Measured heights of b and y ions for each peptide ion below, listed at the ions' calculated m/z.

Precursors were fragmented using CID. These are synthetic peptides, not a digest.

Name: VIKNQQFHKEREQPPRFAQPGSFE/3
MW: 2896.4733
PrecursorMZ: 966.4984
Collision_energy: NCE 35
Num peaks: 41
295.129 21 y2
455.298 31 b4
536.235 229 y5
583.356 10 b5
616.807 21 y11^2
664.294 21 y6
704.894 42 b11^2
711.415 31 b6
769.415 114 b12^2
823.408 229 y14^2
833.445 208 b13^2
858.483 31 b7
881.971 42 b14^2
882.399 21 y8
887.929 104 y15^2
930.497 21 b15^2
951.977 104 y16^2
995.542 62 b8
1008.548 31 b16^2
1020.506 312 y17^2
1038.500 10 y9
1082.082 21 b17^2
1094.040 312 y18^2
1117.601 114 b18^2
1123.637 83 b9
1135.553 52 y10
1158.069 229 y19^2
1181.630 947 b19^2
1222.099 167 y20^2
1230.156 10 b20^2
1232.606 239 y11
1252.680 52 b10
1258.667 114 b21^2
1279.120 999 y21^2
1302.183 73 b22^2
1343.168 645 y22^2
1360.664 31 y12
1375.717 42 b23^2
1399.710 10 y23^2
1489.707 21 y13
1665.882 10 b13

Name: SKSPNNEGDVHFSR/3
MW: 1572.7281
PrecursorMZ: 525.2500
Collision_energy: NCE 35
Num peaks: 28
175.119 10 y1
216.134 290 b2
262.151 30 y2
273.643 140 y4^2
303.166 110 b3
323.177 290 y5^2
379.177 10 b7^2
409.219 340 y3
465.202 20 b9^2
473.723 20 y8^2
514.262 90 b5
514.736 10 b10^2
530.744 20 y9^2
546.278 140 y4
583.265 70 b11^2
587.765 100 y10^2
628.305 60 b6
636.292 979 y11^2
645.347 70 y5
656.799 20 b12^2
679.808 999 y12^2
757.348 20 b7
760.374 20 y6
817.395 80 y7
929.396 210 b9
946.438 20 y8
1028.464 20 b10
1060.481 30 y9

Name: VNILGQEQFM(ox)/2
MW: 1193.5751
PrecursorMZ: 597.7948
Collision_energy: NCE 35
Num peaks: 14
214.119 24 b2
313.122 301 y2
327.203 241 b3
440.287 205 b4
441.180 205 y3
497.308 144 b5
570.223 999 y4
625.367 566 b6
698.281 84 y5
754.409 156 b7
755.303 325 y6
868.387 229 y7
882.468 169 b8
1029.536 229 b9

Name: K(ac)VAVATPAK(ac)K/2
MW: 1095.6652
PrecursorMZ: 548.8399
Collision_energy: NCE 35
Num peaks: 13
270.181 320 b2
341.218 350 b3
440.287 310 b4
463.787 10 y9^2
485.308 280 y4
511.324 140 b5
586.356 250 y5
612.372 110 b6
657.393 599 y6
756.461 390 y7
827.499 999 y8
926.567 20 y9
950.567 60 b9

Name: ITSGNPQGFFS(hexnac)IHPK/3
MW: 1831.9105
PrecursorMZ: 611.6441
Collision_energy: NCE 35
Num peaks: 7
215.139 50 b2
473.235 10 b5
680.848 30 y10^2
737.870 10 y11^2
766.381 40 y12^2
809.897 999 y13^2
860.420 200 y14^2

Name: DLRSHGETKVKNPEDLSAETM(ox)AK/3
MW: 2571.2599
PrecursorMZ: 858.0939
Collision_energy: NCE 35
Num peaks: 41
385.219 50 b3
466.233 150 y4
512.762 250 b9^2
562.296 500 b10^2
595.276 50 y5
604.279 100 y11^2
609.310 100 b5
626.344 650 b11^2
661.301 100 y12^2
666.313 450 y6
683.365 450 b12^2
725.348 100 y13^2
731.892 100 b13^2
753.345 350 y7
774.882 100 y14^2
795.374 450 b7
796.413 400 b14^2
838.930 250 y15^2
866.429 200 y8
889.454 150 y16^2
896.422 100 b8
910.469 350 b16^2
953.975 150 y17^2
981.456 250 y9
982.486 100 y18^2
989.503 150 b18^2
1024.517 250 b9
1051.015 100 y19^2
1054.024 400 b19^2
1094.531 100 y20^2
1104.548 50 b20^2
1110.498 50 y10
1123.585 300 b10
1172.582 50 y21^2
1178.066 100 b21^2
1207.551 999 y11
1213.584 200 b22^2
1251.680 100 b11
1321.594 450 y12
1365.723 50 b12
1449.689 100 y13

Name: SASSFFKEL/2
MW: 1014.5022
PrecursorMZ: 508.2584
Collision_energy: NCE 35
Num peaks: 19
159.076 200 b2
246.108 120 b3
261.145 120 y2
333.140 60 b4
342.192 10 y5^2
378.190 10 b7^2
385.708 10 y6^2
389.239 300 y3
429.224 390 y7^2
442.711 210 b8^2
464.742 30 y8^2
480.209 559 b5
536.308 749 y4
627.277 190 b6
683.376 470 y5
755.372 290 b7
770.408 340 y6
857.440 999 y7
884.415 919 b8